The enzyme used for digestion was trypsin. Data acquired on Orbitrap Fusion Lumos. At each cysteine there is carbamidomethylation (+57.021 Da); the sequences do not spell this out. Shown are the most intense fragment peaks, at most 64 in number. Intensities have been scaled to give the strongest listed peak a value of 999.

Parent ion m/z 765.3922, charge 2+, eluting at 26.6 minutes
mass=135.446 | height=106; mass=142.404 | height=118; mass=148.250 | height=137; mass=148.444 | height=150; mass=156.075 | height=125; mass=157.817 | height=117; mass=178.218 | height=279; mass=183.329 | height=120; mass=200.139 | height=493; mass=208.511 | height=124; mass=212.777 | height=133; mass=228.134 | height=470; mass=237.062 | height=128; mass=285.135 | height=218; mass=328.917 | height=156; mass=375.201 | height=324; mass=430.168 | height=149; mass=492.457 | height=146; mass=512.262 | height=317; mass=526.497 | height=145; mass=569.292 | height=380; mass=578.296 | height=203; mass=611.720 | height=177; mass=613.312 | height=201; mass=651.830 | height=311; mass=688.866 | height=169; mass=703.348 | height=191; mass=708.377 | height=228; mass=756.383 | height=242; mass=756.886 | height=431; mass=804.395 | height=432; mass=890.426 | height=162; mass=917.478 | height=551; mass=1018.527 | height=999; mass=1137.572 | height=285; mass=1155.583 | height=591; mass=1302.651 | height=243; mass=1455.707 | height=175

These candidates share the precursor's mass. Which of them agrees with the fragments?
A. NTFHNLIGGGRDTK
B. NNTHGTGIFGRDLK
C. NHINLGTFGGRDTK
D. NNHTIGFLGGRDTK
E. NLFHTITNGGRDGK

NLFHTITNGGRDGK, choice E. The number of matched b and y ions is 1 for A, 3 for B, 1 for C, 1 for D and 13 for E.

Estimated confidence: 99%
Annotation: 703.348 is y7, 804.395 is y8, 917.478 is y9, 1018.527 is y10, 1155.583 is y11, 578.296 is y11 2+, 1302.651 is y12, 651.830 is y12 2+, 708.377 is y13 2+, 228.134 is b2, 375.201 is b3, 512.262 is b4, 613.312 is b5, 1137.572 is y11-H2O, 569.292 is y11-H2O 2+, 200.139 is a2, 756.383 is parent-H2O 2+, 756.886 is parent-NH3 2+, 285.135 is int. FH